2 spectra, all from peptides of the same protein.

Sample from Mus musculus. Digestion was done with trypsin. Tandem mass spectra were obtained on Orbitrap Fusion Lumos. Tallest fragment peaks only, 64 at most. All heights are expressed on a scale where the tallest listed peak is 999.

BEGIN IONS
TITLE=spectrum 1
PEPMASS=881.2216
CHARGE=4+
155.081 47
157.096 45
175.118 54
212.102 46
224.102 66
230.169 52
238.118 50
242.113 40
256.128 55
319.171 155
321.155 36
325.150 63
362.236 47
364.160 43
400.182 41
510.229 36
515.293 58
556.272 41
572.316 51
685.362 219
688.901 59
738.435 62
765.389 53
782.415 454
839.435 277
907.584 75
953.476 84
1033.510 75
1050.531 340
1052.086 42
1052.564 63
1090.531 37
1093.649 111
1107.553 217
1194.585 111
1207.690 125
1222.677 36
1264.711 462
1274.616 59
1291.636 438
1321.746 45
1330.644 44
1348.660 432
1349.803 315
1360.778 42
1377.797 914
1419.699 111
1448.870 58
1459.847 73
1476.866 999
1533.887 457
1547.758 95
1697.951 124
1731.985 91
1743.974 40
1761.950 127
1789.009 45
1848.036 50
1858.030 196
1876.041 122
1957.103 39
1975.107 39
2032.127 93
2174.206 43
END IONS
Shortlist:
- [TMTpro]-GP[Oxidation]K[TMTpro]GENGIVGPTGSVGAAGPSGPNGPP[Oxidation]GPVGSR 0.90
Peak assignments: 175.118 (y1 +R); 319.171 (y3 +GS); 515.293 (y5 +PV); 572.316 (y6 +G); 685.362 (y7 +P[Oxidation]); 782.415 (y8 +P); 839.435 (y9 +G); 953.476 (y10 +N); 1050.531 (y11 +P); 1107.553 (y12 +G); 1194.585 (y13 +S); 1291.636 (y14 +P); 1348.660 (y15 +G); 1419.699 (y16 +A); 1547.758 (y18 +GA); 362.236 (b1 +[TMTpro]-G); 907.584 (b3 +P[Oxidation]K[TMTpro]); 1093.649 (b5 +GE); 1207.690 (b6 +N); 1264.711 (b7 +G); 1377.797 (b8 +I); 1476.866 (b9 +V); 1533.887 (b10 +G); 1731.985 (b12 +PT); 1789.009 (b13 +G); 1876.041 (b14 +S); 1975.107 (b15 +V); 2032.127 (b16 +G); 1052.086 (b17++ +A); 2174.206 (b18 +A); 765.389 (y8-NH3); 1033.510 (y11-NH3); 1090.531 (y12-NH3); 1274.616 (y14-NH3); 1330.644 (y15-H2O); 1360.778 (b8-NH3); 1459.847 (b9-NH3); 1858.030 (b14-H2O); 1957.103 (b15-H2O); 1349.803 (a8); 1448.870 (a9); 1848.036 (a14); 155.081 (int(GP)); 157.096 (int(VG)); 212.102 (int(PN)); 224.102 (int(GPS-H2O)); 238.118 (int(GPT-H2O)); 242.113 (int(GPS)); 256.128 (int(GPT)); 325.150 (int(GPP[Oxidation]G)); 510.229 (int(PSGPNG))

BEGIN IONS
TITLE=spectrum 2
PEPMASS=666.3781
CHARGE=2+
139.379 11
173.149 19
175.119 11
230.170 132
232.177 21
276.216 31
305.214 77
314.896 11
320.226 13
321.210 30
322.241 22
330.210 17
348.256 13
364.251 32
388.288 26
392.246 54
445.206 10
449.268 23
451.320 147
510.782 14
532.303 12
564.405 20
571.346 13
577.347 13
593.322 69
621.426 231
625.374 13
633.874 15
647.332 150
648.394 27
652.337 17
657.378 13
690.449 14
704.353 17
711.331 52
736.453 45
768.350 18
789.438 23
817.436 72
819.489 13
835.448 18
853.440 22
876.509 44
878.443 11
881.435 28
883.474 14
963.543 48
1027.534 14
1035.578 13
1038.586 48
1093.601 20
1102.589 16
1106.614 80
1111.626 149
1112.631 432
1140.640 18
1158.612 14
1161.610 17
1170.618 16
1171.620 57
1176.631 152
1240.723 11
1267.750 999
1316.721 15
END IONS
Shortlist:
- [TMTpro]-SGM[Oxidation]DGLK[TMTpro] 0.99
Peak assignments: 451.320 (y1 +K[TMTpro]); 564.405 (y2 +L); 621.426 (y3 +G); 736.453 (y4 +D); 392.246 (b1 +[TMTpro]-S); 449.268 (b2 +G); 711.331 (b4 +M[Oxidation]D); 768.350 (b5 +G); 881.435 (b6 +L); 819.489 (y5-CH4SO); 876.509 (y6-CH4SO); 532.303 (b3-CH4SO); 647.332 (b4-CH4SO); 704.353 (b5-CH4SO); 817.436 (b6-CH4SO); 364.251 (a1); 853.440 (a6); 657.378 (p-H2O++); 305.214 (whole tag)

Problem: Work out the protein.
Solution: Collagen alpha-2(I) chain (Col1a2, Q01149).

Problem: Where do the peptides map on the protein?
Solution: SGMDGLK (189-195), GPKGENGIVGPTGSVGAAGPSGPNGPPGPVGSR (751-783).

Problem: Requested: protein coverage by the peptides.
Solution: Of 1372 residues, they cover 40 (3%).